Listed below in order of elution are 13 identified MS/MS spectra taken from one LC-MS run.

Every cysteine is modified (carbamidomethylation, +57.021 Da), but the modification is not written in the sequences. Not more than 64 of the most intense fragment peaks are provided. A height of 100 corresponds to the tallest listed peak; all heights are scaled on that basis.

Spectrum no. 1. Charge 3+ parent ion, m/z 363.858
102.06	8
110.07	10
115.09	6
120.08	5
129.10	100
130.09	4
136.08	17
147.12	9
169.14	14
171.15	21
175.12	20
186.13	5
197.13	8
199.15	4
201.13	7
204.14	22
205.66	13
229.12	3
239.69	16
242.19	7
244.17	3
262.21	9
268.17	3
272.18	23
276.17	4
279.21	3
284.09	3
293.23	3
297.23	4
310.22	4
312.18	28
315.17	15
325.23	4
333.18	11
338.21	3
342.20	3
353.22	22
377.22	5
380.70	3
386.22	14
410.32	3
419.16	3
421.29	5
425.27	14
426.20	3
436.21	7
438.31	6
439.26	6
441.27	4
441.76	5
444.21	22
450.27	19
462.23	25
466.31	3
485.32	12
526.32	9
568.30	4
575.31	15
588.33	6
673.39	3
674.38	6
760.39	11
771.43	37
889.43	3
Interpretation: NTNSFTIHR, 90%
Bonds covered: 5 of 8 | Order taken from the database: N1-S4
Fragment annotation: 175.12: y1, 312.18: y2, 425.27: y3, 526.32: y4, 673.39: y5, 110.07: H immonium, 120.08: F immonium

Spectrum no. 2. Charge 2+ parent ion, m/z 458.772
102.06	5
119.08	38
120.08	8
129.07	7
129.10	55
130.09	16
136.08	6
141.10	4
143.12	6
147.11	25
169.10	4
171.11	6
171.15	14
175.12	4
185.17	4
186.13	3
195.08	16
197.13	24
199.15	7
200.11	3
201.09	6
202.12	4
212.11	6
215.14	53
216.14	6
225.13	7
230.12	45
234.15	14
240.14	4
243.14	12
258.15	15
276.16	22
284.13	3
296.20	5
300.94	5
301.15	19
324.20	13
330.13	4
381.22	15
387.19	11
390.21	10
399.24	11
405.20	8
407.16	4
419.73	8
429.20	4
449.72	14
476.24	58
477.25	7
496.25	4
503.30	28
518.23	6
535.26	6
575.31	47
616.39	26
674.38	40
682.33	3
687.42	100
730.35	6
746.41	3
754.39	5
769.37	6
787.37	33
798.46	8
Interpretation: TQAILNTR, 99%
Bonds covered: 5 of 7 | Order taken from the database: T1-Q2, N6-T7
Fragment annotation: 175.12: y1, 390.21: y3, 503.30: y4, 616.39: y5, 687.42: y6, 230.12: b2, 301.15: b3, 798.46: y7-NH3, 399.24: y7-H2O 2+, 212.11: b2-H2O, 284.13: b3-NH3, 202.12: a2
Probable second peptide in the scan: KGSFDFSK (2+), giving 147.11: y1, 186.13: b2, 234.15: y2, 381.22: y3, 496.25: y4, 535.26: b5, 682.33: b6, 730.35: y6, 787.37: y7

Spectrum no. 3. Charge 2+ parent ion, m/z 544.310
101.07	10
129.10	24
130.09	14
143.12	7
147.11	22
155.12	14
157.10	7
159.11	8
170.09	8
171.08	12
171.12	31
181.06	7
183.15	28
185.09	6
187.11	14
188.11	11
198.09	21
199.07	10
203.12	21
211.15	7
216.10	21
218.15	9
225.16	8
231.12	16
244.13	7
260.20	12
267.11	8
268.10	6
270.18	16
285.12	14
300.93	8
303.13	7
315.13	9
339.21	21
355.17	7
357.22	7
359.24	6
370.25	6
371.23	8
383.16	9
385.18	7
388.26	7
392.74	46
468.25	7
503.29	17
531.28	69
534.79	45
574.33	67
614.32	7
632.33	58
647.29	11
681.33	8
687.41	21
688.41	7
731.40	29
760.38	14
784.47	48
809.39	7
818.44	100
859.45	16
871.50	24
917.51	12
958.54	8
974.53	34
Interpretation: LGVSVTPSEAK, 99%
Bonds covered: 8 of 10 | Order taken from the database: P7-E9
Fragment annotation: 147.11: y1, 218.15: y2, 531.28: y5, 632.33: y6, 731.40: y7, 818.44: y8, 917.51: y9, 974.53: y10, 171.12: b2, 270.18: b3, 357.22: b4, 129.10: y1-H2O, 130.09: y1-NH3, 614.32: y6-H2O, 339.21: b4-H2O, 143.12: a2, 244.13: internal GVS, 385.18: internal PSEA
Probable second peptide in the scan: QSSPIADQLK (2+), giving 216.10: b2, 260.20: y2, 303.13: b3, 388.26: y3, 503.29: y4, 574.33: y5, 687.41: y6, 784.47: y7, 871.50: y8

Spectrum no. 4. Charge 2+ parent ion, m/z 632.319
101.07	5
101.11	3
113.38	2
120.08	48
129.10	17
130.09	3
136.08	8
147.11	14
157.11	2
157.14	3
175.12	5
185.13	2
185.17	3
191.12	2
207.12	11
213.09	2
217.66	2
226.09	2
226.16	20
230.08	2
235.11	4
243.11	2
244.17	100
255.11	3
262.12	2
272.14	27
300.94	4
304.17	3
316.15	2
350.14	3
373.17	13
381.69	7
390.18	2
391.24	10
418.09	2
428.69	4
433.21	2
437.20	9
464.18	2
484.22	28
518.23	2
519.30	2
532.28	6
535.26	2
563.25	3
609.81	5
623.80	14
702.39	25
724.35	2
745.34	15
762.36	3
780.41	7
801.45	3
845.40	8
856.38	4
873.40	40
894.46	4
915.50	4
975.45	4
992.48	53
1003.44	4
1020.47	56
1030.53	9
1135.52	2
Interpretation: RDPDFNQFPK, 99%
Bonds covered: 7 of 9 | Order taken from the database: R1-D2, P3-D4
Fragment annotation: 147.11: y1, 244.17: y2, 391.24: y3, 519.30: y4, 780.41: y6, 272.14: b2, 484.22: b4, 316.15: b5 2+, 745.34: b6, 373.17: b6 2+, 873.40: b7, 437.20: b7 2+, 1020.47: b8, 129.10: y1-H2O, 130.09: y1-NH3, 226.16: y2-H2O, 255.11: b2-NH3, 428.69: b7-NH3 2+, 1003.44: b8-NH3, 845.40: a7, 992.48: a8, 623.80: precursor-NH3 2+, 213.09: internal DP, 243.11: internal NQ, 262.12: internal FN, 390.18: internal FNQ, 101.07: Q immonium, 101.11: K immonium, 120.08: F immonium

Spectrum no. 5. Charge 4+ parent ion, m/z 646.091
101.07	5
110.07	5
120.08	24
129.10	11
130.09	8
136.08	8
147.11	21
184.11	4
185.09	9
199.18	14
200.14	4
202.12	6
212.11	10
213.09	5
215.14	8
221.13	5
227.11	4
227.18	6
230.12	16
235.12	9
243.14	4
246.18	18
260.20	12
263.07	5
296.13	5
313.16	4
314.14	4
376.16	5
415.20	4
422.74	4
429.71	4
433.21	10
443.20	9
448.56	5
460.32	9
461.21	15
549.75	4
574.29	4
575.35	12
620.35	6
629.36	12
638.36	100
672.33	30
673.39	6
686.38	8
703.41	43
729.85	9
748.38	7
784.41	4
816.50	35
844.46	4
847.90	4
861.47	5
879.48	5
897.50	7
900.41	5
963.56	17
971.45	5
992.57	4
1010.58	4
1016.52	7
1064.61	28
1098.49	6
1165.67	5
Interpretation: IIPHVYSSIIDPETGDTRPEDVK, 90%
Bonds covered: 9 of 22 | Order taken from the database: P3-S8, P12-T14, G15-D16, T17-D21
Fragment annotation: 147.11: y1, 246.18: y2, 844.46: y7, 422.74: y7 2+, 1016.52: y9, 672.33: y12 2+, 448.56: y12 3+, 729.85: y13 2+, 227.18: b2, 897.50: b8, 1010.58: b9, 129.10: y1-H2O, 130.09: y1-NH3, 879.48: b8-H2O, 992.57: b9-H2O, 199.18: a2, 110.07: H immonium, 136.08: Y immonium

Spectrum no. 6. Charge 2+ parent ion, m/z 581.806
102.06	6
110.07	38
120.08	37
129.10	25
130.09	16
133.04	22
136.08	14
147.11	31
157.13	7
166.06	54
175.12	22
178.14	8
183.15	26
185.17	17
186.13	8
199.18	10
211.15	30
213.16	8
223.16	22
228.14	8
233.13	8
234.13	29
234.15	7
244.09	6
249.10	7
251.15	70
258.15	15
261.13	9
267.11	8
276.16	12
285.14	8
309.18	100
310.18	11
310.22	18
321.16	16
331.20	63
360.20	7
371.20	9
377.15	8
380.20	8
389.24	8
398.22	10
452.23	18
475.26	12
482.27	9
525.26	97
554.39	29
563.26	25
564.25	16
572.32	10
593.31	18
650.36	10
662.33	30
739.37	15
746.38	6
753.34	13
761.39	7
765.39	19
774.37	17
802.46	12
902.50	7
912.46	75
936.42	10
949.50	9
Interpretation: IHFDNFLEK, 99%
Bonds covered: 7 of 8 | Order taken from the database: N5-F6
Fragment annotation: 147.11: y1, 276.16: y2, 389.24: y3, 650.36: y5, 765.39: y6, 912.46: y7, 525.26: y8 2+, 251.15: b2, 398.22: b3, 774.37: b6, 129.10: y1-H2O, 130.09: y1-NH3, 258.15: y2-H2O, 223.16: a2, 102.06: E immonium, 110.07: H immonium, 120.08: F immonium

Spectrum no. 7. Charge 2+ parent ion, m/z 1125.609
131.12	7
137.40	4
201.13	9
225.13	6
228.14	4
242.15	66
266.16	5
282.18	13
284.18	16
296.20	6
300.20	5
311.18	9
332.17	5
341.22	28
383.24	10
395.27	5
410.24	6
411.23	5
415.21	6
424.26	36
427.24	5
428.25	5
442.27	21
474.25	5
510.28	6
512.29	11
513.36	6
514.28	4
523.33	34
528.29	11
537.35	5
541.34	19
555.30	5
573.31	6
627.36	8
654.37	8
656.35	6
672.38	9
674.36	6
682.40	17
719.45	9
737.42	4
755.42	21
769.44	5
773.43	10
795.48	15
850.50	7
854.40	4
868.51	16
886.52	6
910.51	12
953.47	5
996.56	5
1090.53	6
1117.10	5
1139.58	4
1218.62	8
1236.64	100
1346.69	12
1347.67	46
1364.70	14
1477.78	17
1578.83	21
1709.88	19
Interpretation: LQVTVMTIQPNDDIGLEVHK, 99%
Bonds covered: 15 of 19 | Order taken from the database: L1-Q2, N11-D12, G15-L16, H19-K20
Fragment annotation: 284.18: y2, 383.24: y3, 512.29: y4, 682.40: y6, 795.48: y7, 910.51: y8, 1139.58: y10, 1236.64: y11, 1364.70: y12, 1477.78: y13, 1578.83: y14, 1709.88: y15, 242.15: b2, 341.22: b3, 442.27: b4, 541.34: b5, 672.38: b6, 773.43: b7, 886.52: b8, 266.16: y2-H2O, 1218.62: y11-H2O, 1346.69: y12-H2O, 1347.67: y12-NH3, 225.13: b2-NH3, 424.26: b4-H2O, 523.33: b5-H2O, 654.37: b6-H2O, 755.42: b7-H2O, 868.51: b8-H2O, 1117.10: precursor-NH3 2+, 201.13: internal VT, 228.14: internal QV, 282.18: internal VTV-H2O, 300.20: internal VTV, 332.17: internal TVM, 428.25: internal QVTV, 474.25: internal MTIQ

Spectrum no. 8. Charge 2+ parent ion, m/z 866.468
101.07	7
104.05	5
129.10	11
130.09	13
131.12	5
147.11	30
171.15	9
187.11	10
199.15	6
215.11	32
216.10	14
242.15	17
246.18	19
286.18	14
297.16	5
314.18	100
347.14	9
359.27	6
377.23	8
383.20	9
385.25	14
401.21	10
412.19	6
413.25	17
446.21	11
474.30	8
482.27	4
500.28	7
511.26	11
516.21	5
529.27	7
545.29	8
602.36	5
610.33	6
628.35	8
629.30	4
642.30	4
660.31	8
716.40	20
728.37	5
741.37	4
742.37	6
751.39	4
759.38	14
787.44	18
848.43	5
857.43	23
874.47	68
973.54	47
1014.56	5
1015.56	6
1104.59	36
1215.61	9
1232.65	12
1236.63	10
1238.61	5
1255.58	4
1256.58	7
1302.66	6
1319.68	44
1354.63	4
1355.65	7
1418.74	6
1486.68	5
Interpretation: VDVVSQMVSANQDLVK, 90%
Bonds covered: 14 of 15 | Order taken from the database: V1-D2
Fragment annotation: 147.11: y1, 246.18: y2, 359.27: y3, 474.30: y4, 602.36: y5, 716.40: y6, 787.44: y7, 874.47: y8, 973.54: y9, 1104.59: y10, 1232.65: y11, 1319.68: y12, 1418.74: y13, 215.11: b2, 314.18: b3, 413.25: b4, 500.28: b5, 628.35: b6, 759.38: b7, 129.10: y1-H2O, 130.09: y1-NH3, 1215.61: y11-NH3, 1302.66: y12-NH3, 482.27: b5-H2O, 610.33: b6-H2O, 741.37: b7-H2O, 1355.65: b13-H2O, 187.11: a2, 286.18: a3, 385.25: a4, 171.15: internal VV-CO, 199.15: internal VV, 216.10: internal SQ, 347.14: internal SQM, 401.21: internal DVVS, 446.21: internal VSQM, 101.07: Q immonium, 104.05: M immonium

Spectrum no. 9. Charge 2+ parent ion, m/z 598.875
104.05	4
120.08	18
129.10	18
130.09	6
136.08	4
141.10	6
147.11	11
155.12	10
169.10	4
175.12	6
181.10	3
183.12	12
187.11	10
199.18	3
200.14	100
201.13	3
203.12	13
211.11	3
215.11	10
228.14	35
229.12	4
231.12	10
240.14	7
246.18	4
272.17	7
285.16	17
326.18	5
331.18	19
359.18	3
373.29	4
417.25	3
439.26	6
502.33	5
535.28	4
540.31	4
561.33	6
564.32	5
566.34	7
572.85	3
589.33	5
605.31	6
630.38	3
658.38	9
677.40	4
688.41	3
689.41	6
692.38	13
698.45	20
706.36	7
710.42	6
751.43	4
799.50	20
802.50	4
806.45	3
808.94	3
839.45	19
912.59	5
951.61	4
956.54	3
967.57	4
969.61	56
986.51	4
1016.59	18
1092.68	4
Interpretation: NIGITPVELLK, 99%
Bonds covered: 7 of 10 | Order taken from the database: N1-I2, P6-V7
Fragment annotation: 147.11: y1, 373.29: y3, 502.33: y4, 698.45: y6, 799.50: y7, 912.59: y8, 969.61: y9, 228.14: b2, 285.16: b3, 129.10: y1-H2O, 130.09: y1-NH3, 211.11: b2-NH3, 677.40: b7-H2O, 806.45: b8-H2O, 200.14: a2, 326.18: internal PVE, 439.26: internal PVEL

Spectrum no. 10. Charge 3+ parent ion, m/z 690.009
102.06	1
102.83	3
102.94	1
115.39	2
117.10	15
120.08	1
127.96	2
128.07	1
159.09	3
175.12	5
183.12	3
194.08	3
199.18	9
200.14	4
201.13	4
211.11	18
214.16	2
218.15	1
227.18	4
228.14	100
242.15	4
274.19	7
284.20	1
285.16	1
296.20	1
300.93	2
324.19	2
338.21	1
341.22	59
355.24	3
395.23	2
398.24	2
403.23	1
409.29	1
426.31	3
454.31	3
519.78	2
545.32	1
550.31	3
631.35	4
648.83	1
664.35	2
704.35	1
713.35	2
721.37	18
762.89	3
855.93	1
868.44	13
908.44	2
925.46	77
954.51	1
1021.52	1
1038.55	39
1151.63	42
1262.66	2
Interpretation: EVEWVENEVHELVEEAK, 90%
Bonds covered: 6 of 16 | Order taken from the database: E1-E3, N7-V9, H10-E15, A16-K17
Fragment annotation: 218.15: y2, 954.51: y8, 648.83: y11 2+, 713.35: y12 2+, 762.89: y13 2+, 855.93: y14 2+, 200.14: y2-H2O, 704.35: y12-H2O 2+, 211.11: b2-H2O, 102.06: a1, 201.13: a2, 159.09: W immonium
Probable second peptide in the scan: VQLIGFGNFEVR (2+), giving 175.12: y1, 228.14: b2, 274.19: y2, 341.22: b3, 454.31: b4, 550.31: y4, 664.35: y5, 721.37: y6, 868.44: y7, 925.46: y8, 1038.55: y9, 1151.63: y10

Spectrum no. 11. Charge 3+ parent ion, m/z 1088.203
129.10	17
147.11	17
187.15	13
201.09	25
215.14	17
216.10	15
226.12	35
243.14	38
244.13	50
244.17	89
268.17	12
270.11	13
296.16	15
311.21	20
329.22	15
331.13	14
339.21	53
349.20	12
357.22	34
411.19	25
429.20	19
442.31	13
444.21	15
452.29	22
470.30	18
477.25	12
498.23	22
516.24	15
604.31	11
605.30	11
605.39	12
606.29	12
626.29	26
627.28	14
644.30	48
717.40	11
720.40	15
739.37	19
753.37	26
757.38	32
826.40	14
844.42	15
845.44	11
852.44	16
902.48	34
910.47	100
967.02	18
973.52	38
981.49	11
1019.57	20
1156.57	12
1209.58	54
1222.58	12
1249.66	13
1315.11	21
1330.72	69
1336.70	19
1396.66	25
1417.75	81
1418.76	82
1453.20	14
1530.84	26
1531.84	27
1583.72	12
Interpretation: AATILYNAFDTIKEQSGNDPMEVFEQAMK via the M+1 peak, 90%
Bonds covered: 12 of 28 | Order taken from the database: A1-T3, N7-A8, F9-D19, P20-M21, F24-E25, A27-M28
Fragment annotation: 147.11: y1, 349.20: y3, 477.25: y4, 753.37: y6, 852.44: y7, 981.49: y8, 1209.58: y10, 605.30: y10 2+, 1222.58: y21 2+, 1315.11: y23 2+, 1396.66: y24 2+, 1453.20: y25 2+, 244.13: b3, 357.22: b4, 470.30: b5, 129.10: y1-H2O, 226.12: b3-H2O, 339.21: b4-H2O, 452.29: b5-H2O, 329.22: a4, 442.31: a5

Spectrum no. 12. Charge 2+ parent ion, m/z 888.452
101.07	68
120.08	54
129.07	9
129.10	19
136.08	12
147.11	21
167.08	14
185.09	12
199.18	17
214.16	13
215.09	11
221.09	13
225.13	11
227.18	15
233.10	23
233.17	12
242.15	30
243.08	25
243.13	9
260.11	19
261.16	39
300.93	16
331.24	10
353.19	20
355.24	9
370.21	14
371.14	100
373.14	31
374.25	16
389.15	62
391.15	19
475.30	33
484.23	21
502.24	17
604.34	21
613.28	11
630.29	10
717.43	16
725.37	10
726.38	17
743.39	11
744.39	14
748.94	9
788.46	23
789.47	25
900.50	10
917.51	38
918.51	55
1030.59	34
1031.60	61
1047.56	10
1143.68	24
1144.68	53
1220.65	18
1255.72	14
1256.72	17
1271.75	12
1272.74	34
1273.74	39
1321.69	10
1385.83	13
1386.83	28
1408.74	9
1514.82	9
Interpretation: YGFSTGGMDIVSMVLAK, 90%
Bonds covered: 6 of 16 | Order taken from the database: Y1-G2, G6-V14, L15-A16
Fragment annotation: 147.11: y1, 331.24: y3, 1220.65: y12, 1321.69: y13, 1408.74: y14, 221.09: b2, 129.10: y1-H2O, 120.08: F immonium, 136.08: Y immonium

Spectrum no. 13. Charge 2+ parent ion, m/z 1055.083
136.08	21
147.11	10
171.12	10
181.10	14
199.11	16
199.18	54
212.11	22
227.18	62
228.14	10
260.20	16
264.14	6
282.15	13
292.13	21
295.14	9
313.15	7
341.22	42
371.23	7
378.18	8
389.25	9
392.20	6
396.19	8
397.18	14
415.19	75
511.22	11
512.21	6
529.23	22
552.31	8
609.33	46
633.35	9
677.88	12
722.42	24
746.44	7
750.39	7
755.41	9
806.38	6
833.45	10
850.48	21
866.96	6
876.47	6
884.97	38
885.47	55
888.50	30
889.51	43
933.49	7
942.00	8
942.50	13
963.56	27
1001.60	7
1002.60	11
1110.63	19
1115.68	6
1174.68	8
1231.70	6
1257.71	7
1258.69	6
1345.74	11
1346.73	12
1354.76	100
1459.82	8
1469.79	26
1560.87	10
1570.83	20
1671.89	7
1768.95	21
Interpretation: LLNPTTDPFFLQIGYELK, 99%
Bonds covered: 16 of 17 | Order taken from the database: none
Fragment annotation: 147.11: y1, 260.20: y2, 389.25: y3, 552.31: y4, 609.33: y5, 722.42: y6, 850.48: y7, 963.56: y8, 1110.63: y9, 1257.71: y10, 1354.76: y11, 677.88: y11 2+, 1469.79: y12, 1570.83: y13, 1671.89: y14, 1768.95: y15, 884.97: y15 2+, 942.00: y16 2+, 227.18: b2, 341.22: b3, 755.41: b7, 371.23: y3-H2O, 833.45: y7-NH3, 933.49: y16-NH3 2+, 199.18: a2, 171.12: internal IG, 181.10: internal PT-H2O, 199.11: internal PT, 212.11: internal NP, 228.14: internal LN, 295.14: internal NPT-H2O, 313.15: internal NPT, 392.20: internal PFF, 415.19: internal PTTD, 136.08: Y immonium, 885.47: y15 2+ iso1, 942.50: y16 2+ iso1

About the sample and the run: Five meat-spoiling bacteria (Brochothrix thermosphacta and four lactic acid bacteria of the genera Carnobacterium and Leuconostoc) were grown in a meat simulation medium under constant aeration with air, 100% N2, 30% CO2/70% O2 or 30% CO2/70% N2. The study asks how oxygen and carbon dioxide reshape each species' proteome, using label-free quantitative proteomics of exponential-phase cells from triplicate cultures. Conditions of this sample: material: bacterial cells; medium: meat simulation medium; time: exponential growth phase. The peptides come from proteins digested with trypsin. Instrument used: Q Exactive HF-X. Fragmentation used: HCD.